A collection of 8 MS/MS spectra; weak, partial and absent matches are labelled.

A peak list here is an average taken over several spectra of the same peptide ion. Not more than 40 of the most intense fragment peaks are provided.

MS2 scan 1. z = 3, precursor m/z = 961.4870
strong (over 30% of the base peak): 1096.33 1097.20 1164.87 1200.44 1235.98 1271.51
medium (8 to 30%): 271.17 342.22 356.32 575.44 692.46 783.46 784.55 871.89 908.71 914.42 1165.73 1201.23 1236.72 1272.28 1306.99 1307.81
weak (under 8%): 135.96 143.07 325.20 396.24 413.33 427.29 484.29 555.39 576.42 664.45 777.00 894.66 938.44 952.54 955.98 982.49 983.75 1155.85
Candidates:
  AAQAAAAHPAVTREEALELYEDMVLGR (prob. 90%)
Modifications: none | Chemical formula: C124H200N36O41S | Share of listed intensity explained: 65% | Bonds covered: 10 of 26 | Residues the ladder does not order: P9-E18, Y20-D22, M23-R27
Fragment ions:
- b2, 143.07
- b3, 271.17
- b4-NH3, 325.20
- b4, 342.22
- b5-NH3, 396.24
- b5, 413.33
- y4-NH3, 427.29
- b6, 484.29
- b7, 555.39
- y5, 575.44
- y5 iso1, 576.42
- b8, 692.46
- y20³⁺, 777.00
- y24³⁺, 871.89
- b18²⁺, 894.66
- y25³⁺, 914.42
- y8, 982.49
- y19²⁺, 1096.33
- y20-H2O²⁺, 1155.85
- y20²⁺, 1164.87
- y21²⁺, 1200.44
- y22²⁺, 1235.98
- y23²⁺, 1271.51
- y24²⁺, 1306.99

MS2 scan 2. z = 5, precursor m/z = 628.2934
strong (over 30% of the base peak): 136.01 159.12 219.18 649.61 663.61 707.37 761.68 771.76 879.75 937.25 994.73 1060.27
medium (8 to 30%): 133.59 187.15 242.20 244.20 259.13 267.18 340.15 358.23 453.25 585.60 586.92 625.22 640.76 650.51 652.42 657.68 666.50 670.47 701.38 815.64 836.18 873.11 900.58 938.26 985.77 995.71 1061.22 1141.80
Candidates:
  EEVIQAWYMDDSEEDQRLPHHREPK (prob. 99%)
Modifications: none | Chemical formula: C135H201N39O46S | Share of listed intensity explained: 75% | Bonds covered: 16 of 24 | Residues the ladder does not order: I4-A6, E14-D15, R17-L18, P19-H20, H21-R22, P24-K25
Fragment ions:
- imm(Y), 136.01
- imm(W), 159.12
- y3²⁺, 187.15
- y2, 244.20
- b2, 259.13
- b3-H2O, 340.15
- b3, 358.23
- b4-H2O, 453.25
- y9²⁺, 585.60
- y14³⁺, 586.92
- y10²⁺, 649.61
- b6-H2O, 652.42
- y16³⁺, 663.61
- y5, 666.50
- b6, 670.47
- y17³⁺ or y11²⁺, 707.37
- y18³⁺, 761.68
- y12²⁺, 771.76
- y13²⁺, 836.18
- y14²⁺, 879.75
- y7, 900.58
- y15²⁺, 937.25
- y16²⁺, 994.73
- y17²⁺, 1060.27
- y18²⁺, 1141.80

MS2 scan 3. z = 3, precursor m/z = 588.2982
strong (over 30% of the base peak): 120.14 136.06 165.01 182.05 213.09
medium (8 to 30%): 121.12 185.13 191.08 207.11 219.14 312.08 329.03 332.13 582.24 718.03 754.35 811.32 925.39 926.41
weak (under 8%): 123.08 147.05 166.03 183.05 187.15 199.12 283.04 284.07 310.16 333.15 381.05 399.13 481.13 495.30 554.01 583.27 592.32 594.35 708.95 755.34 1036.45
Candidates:
  FAIIHGDGPKPDVSFY (prob. 99%)
Modifications: none | Chemical formula: C84H119N19O23 | Share of listed intensity explained: 68% | Bonds covered: 8 of 15 | Residues the ladder does not order: F1-A2, I4-H5, G6-D7, P9-K10, P11-S14
Fragment ions:
- imm(F), 120.14
- imm(Y), 136.06
- y1-NH3, 165.01
- y1, 182.05
- a2, 191.08
- b2, 219.14
- y2-NH3, 312.08
- y2, 329.03
- b3, 332.13
- b5, 582.24
- b5 iso1, 583.27
- b14-H2O²⁺, 708.95
- b14²⁺, 718.03
- b7, 754.35
- b7 iso1, 755.34
- b8, 811.32
- b10, 1036.45

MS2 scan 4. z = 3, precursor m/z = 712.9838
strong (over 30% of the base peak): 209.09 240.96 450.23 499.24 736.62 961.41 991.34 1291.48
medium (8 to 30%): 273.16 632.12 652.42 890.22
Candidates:
  EPNGSYVVHYNHYDGSNGK (prob. 60%)
Fragment ions:
- b2-H2O, 209.09
- y13-H2O²⁺, 736.62
- y16-H2O²⁺, 890.22
- y9, 991.34
- y11, 1291.48

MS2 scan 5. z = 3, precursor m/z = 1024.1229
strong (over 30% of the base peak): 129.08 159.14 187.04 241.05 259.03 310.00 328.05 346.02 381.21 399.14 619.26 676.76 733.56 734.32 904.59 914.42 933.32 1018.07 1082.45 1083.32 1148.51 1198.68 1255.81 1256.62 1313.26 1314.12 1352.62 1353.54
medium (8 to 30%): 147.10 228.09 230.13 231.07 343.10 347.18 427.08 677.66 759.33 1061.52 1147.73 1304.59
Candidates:
  EESVN[Deamidated]DTMENLNLDLPGHQAQDGNTAEK (prob. 65%)
  EESVNDTMEN[Deamidated]LNLDLPGHQAQDGNTAEK (prob. 20%)
  EESVNDTMENLN[Deamidated]LDLPGHQAQDGNTAEK (prob. 15%)
Fragment ions, assuming the first:
- y1-H2O, 129.08
- y1, 147.10
- b2-H2O, 241.05
- b2, 259.03
- b3-H2O, 328.05
- b3, 346.02
- y3, 347.18
- b4-H2O, 427.08
- y6, 619.26
- y13²⁺, 676.76
- y14²⁺, 733.56
- y7, 734.32
- y17²⁺, 904.59
- y9, 933.32
- y10, 1061.52
- y20²⁺, 1082.45
- y21²⁺, 1148.51
- y22²⁺, 1198.68
- y23²⁺, 1255.81
- y24-H2O²⁺, 1304.59
- y13, 1352.62
- y13 iso1, 1353.54

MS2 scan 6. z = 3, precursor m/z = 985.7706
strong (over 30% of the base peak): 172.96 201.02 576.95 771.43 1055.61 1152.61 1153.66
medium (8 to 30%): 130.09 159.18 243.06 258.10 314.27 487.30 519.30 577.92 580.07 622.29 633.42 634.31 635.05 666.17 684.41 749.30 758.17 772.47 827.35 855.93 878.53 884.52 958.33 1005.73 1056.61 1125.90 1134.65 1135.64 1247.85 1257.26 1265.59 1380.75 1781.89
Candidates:
  AEIEEDASTN[Deamidated]LAGSADDLPGNIHDDEQK (prob. 99%)
Modifications: deamidation on N10 | Chemical formula: C120H187N33O54 | Share of listed intensity explained: 70% | Bonds covered: 14 of 27 | Residues the ladder does not order: A1-E2, E5-T9, N10-L11, G13-D16, G20-N21, D25-K28
Fragment ions:
- a2, 172.96
- b2, 201.02
- b3, 314.27
- y4, 519.30
- y10²⁺, 576.95
- y11²⁺, 633.42
- y5, 634.31
- y6, 771.43
- y6 iso1, 772.47
- y15²⁺ or b8-H2O, 827.35
- y16²⁺, 855.93
- y7, 884.52
- y19²⁺, 1005.73
- y9, 1055.61
- y9 iso1, 1056.61
- y10-H2O, 1134.65
- y10-H2O iso1, 1135.64
- y10, 1152.61
- y10 iso1, 1153.66
- y24²⁺, 1257.26
- y11, 1265.59
- y12, 1380.75
- y17, 1781.89

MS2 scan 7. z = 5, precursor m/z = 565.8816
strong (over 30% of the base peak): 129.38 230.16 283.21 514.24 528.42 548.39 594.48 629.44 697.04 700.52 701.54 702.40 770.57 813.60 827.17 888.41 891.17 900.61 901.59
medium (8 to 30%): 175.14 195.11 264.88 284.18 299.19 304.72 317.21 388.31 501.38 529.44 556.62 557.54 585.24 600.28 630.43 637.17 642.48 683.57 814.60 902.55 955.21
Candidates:
  ATELYERHPSAHM[Oxidation]LQQFQNPANVK (prob. 90%)
Modifications: oxidation on M13 | Chemical formula: C123H189N37O38S | Share of listed intensity explained: 33% | Bonds covered: 8 of 23 | Residues the ladder does not order: A1-S10, A11-H12, F17-Q18, P20-K24
Fragment ions:
- y5²⁺, 264.88
- b13³⁺, 514.24
- y5, 528.42
- y5 iso1, 529.44
- y14³⁺, 548.39
- b15³⁺, 594.48
- b16³⁺, 637.17
- y6, 642.48
- b12²⁺, 697.04
- y7 or b13²⁺, 770.57
- b14²⁺, 827.17
- b15²⁺, 891.17
- b16²⁺, 955.21

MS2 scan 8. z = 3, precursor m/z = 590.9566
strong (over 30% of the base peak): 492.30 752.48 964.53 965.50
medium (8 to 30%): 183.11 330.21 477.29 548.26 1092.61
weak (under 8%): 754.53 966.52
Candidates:
  EAFM[Oxidation]ALKPDLFEGMR (prob. 90%)
Modifications: oxidation on M4 | Chemical formula: C79H123N19O23S2 | Share of listed intensity explained: 96% | Bonds covered: 4 of 14 | Residues the ladder does not order: E1-L6, P8-D9, L10-F11, E12-R15
Fragment ions:
- b2-H2O, 183.11
- b3-H2O, 330.21
- b4-H2O, 477.29
- y4, 492.30
- b5-H2O or y14³⁺, 548.26
- y6, 752.48
- y8, 964.53
- y8 iso1, 965.50
- y9, 1092.61

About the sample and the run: Taxon: Zea mays. Spectra were acquired by HCD fragmentation. Fragment masses are of low resolution, good to about 0.5 m/z.